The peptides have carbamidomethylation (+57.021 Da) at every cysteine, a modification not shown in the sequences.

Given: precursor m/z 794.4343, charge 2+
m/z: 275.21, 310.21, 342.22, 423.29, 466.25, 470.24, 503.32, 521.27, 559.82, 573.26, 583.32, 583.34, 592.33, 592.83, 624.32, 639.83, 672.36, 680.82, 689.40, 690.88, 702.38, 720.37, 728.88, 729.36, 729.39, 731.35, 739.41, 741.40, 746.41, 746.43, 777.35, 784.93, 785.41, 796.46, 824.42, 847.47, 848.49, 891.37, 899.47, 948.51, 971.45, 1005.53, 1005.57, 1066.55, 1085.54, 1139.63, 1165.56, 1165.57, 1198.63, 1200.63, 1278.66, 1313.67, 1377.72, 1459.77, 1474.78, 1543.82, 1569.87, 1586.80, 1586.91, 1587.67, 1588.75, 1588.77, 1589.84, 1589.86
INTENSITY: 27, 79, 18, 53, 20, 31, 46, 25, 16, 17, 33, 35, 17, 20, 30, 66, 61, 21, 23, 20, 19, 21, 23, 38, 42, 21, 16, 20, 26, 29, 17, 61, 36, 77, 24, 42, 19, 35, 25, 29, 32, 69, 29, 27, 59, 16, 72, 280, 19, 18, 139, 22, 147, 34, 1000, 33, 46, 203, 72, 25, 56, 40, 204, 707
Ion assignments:
mz,ion
275.21,y2+ +KK
503.32,y4+ +LD
689.40,y5+ +W
746.41,y6+ +G
847.47,y7+ +T
948.51,y8+ +T
1005.53,y9+ +G
1165.57,y10+ +C
1278.66,y11+ +I
639.83,y11++
1377.72,y12+ +V
1474.78,y13+ +P
310.21,b3+ +IPV
423.29,b4+ +I
583.32,b5+ +C
741.40,b7+ +GT
899.47,b9+ +TG
1085.54,b10+ +W
1198.63,b11+ +L
1313.67,b12+ +D
672.36,y5-NH3+
729.39,y6-NH3+
466.25,y8-NH3++
728.88,y13-H2O++
729.36,y13-NH3++
824.42,b8-H2O+
470.24,internal PVIC
Possible peptides: {"IPVICGTTGWLDKK": "very high"}
Modified residues: only the fixed ones | Calculated monoisotopic mass: 1586.8490 Da | Error: +3.1 ppm | Explained intensity: 53% | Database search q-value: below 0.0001 | Taxon: Chryseobacterium nematophagum | Observed mass: 1586.854 Da

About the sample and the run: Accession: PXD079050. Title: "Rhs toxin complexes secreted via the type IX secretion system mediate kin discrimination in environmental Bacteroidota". The biological material was derived from Chryseobacterium nematophagum. Experimental condition: material: culture supernatant (secreted proteins); time: overnight culture; extract: TCA precipitation. Proteins were subjected to digestion with trypsin. Data acquired on timsTOF HT.